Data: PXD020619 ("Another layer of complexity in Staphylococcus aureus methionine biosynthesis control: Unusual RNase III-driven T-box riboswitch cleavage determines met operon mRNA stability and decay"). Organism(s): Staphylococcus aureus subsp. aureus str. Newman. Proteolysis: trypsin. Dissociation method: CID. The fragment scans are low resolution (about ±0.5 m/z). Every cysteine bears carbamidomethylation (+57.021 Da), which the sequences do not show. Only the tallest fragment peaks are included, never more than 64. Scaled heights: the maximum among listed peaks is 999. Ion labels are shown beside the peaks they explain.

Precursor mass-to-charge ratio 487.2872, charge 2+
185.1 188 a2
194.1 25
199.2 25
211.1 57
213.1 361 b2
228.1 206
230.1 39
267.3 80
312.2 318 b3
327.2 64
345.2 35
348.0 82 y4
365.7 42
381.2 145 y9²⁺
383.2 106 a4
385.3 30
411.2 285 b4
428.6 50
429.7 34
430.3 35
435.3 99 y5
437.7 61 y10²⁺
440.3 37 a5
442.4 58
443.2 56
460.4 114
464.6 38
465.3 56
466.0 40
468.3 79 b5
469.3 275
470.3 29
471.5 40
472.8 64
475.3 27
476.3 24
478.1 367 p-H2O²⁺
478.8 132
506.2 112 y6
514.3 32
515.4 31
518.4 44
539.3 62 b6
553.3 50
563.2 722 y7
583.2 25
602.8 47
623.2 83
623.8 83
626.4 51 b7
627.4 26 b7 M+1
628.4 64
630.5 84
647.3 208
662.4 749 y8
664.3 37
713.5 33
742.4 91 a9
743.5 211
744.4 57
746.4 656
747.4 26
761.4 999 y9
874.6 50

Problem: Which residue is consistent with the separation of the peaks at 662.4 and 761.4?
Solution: Here the gap is 99.0, a match for valine (V) with its residue mass of 99.1.

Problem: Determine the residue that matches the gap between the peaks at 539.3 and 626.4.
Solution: The spacing of 87.1 matches serine (S), whose residue mass is 87.0.

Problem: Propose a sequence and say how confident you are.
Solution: VLVVGASGSGK (confident, 99%)

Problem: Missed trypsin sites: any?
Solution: Missed sites: 0.